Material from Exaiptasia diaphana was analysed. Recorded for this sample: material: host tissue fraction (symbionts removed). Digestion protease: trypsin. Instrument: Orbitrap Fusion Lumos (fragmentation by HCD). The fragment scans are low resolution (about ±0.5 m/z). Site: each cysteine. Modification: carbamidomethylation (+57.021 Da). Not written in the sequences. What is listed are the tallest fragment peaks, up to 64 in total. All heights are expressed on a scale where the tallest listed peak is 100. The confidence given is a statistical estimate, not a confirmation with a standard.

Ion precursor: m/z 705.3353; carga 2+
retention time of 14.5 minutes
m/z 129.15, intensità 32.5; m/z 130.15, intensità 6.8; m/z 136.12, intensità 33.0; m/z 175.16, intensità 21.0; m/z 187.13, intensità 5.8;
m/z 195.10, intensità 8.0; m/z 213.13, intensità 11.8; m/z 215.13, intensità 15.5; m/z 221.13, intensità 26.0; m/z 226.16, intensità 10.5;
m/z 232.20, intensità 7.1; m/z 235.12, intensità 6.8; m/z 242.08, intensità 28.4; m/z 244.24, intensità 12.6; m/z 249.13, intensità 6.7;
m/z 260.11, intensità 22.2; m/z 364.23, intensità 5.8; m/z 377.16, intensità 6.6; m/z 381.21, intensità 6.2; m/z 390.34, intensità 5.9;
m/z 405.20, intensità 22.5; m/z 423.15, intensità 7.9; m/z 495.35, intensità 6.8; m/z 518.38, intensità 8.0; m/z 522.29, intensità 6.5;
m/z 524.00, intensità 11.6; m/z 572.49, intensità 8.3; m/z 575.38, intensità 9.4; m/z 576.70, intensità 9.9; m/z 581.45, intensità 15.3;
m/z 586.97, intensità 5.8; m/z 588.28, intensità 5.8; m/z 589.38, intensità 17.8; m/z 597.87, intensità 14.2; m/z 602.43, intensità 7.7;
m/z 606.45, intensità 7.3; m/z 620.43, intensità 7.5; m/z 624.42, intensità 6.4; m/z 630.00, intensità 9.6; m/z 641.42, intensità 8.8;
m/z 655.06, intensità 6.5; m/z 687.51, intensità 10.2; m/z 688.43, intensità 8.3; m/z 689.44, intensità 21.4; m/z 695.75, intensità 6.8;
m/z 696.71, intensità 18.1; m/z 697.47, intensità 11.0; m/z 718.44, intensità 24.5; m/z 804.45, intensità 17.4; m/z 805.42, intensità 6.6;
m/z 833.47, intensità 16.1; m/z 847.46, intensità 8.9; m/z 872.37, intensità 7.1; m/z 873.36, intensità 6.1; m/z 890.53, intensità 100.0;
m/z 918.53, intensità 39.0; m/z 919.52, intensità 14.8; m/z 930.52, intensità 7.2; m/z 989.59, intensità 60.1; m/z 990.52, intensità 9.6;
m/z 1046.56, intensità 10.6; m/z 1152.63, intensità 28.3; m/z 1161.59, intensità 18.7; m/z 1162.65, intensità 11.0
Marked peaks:
175.16: y1 +R
518.38: y4 +TIE
575.38: y5 +G
689.44: y6 +N
804.45: y7 +D
918.53: y8 +N
1046.56: y9 +K
524.00: y9^2+
1161.59: y10 +D
581.45: y10^2+
655.06: y11^2+ +F
249.13: b2 +TF
364.23: b3 +D
606.45: b5 +KN
572.49: y10-18^2+
232.20: b2-17
588.28: b5-18
589.38: b5-17
221.13: a2
696.71: precursor-18^2+
805.42: y7 iso1
919.52: y8 iso1
1162.65: y10 iso1
Candidate: TFDKNDNGTIER, 99%
Calculated mass: 1408.6583 Da
Matched intensity: 33%
Bonds covered: 9 of 11
Protein: EF-hand domain-containing protein (A0A913WQ02)
Residues: 97-108
Precursor neutral mass: 1408.656 Da
Residues the ladder does not order: T9-E11